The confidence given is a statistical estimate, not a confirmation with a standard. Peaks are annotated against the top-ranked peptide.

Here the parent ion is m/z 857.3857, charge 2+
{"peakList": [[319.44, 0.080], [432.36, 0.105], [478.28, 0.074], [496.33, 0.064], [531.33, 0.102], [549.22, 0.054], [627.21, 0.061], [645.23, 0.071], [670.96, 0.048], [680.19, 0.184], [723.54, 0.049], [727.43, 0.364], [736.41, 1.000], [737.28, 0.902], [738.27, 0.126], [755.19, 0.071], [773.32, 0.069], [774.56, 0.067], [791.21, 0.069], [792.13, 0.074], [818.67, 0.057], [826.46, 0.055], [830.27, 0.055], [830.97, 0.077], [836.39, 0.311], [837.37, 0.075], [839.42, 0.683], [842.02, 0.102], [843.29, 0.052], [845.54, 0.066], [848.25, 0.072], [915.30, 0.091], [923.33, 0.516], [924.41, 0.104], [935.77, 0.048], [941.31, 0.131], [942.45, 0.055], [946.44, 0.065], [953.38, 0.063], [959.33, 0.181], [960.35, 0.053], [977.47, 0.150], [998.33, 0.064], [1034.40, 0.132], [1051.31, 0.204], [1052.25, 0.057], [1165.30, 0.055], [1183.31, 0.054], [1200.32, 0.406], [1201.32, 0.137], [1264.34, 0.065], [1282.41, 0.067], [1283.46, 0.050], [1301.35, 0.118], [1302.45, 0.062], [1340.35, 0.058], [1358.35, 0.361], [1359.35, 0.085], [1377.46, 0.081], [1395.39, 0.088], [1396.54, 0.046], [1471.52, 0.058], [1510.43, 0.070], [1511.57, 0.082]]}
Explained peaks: 432.36: y4, 531.33: y5 +V, 680.19: y6 +C[Methylthio], 836.39: y8 +VG, 923.33: y9 +S, 1051.31: y10 +Q, 1200.32: y11 +C[Methylthio], 1301.35: y12 +T, 1358.35: y13 +G, 1471.52: y14 +L, 736.41: y14^2+, 791.21: b7, 977.47: b9 +SV, 1034.40: b10 +G, 1282.41: b12 +C[Methylthio]V, 1395.39: b13 +I, 1510.43: b14 +D, 1340.35: y13-H2O, 727.43: y14-H2O^2+, 496.33: b5-H2O, 645.23: b6-H2O, 773.32: b7-H2O, 959.33: b9-H2O, 1165.30: b11-H2O, 1264.34: b12-H2O, 1377.46: b13-H2O, 848.25: precursor-H2O^2+, 837.37: y8 isotope, 924.41: y9 isotope, 1052.25: y10 isotope, 1201.32: y11 isotope, 1302.45: y12 isotope, 1359.35: y13 isotope, 1396.54: b13 isotope
Likeliest peptide: EILGTC[Methylthio]QSVGC[Methylthio]VIDGK
Confidence: 99%
Other possibilities: none in contention
PTMs: methylthio (MMTS) blocking on C6 and methylthio (MMTS) blocking on C11 | Molecular formula: C69H120N18O24S4 | Monoisotopic mass: 1712.7606 Da | Share of listed intensity explained: 61% | Cleavages seen: 13 of 15 | Order taken from the database: E1-I2, G15-K16

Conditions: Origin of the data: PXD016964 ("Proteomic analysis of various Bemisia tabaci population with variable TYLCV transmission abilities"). Sample origin: Bemisia tabaci. The sample: material: whole adult insects; medium: cotton seedlings. Protein digestion was performed with trypsin. MS instrument: LTQ Orbitrap Velos. Expect fragment mass errors of up to 0.5 m/z.